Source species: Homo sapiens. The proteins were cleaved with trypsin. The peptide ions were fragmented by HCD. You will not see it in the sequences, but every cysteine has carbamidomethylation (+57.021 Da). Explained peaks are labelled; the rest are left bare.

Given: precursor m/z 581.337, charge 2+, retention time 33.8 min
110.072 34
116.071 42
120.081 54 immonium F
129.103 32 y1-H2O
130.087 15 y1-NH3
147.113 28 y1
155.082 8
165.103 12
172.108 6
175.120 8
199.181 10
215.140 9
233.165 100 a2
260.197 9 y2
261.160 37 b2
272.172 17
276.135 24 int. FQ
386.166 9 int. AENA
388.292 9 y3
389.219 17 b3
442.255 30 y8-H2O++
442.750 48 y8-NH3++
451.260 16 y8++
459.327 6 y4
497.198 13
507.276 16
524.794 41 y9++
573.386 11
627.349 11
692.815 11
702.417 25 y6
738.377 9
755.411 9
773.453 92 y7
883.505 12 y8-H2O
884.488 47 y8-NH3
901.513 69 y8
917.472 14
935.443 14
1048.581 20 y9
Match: IFQAENAKIK
Conf.: secure
Close rivals: none
Modifications: none; Molecular formula: C53H88N14O15; Monoisotopic mass: 1160.6554 Da; Intensity explained: 74%; Backbone bonds with an ion: 8 of 9; Taxon: Homo sapiens; Precursor neutral mass: 1160.659 Da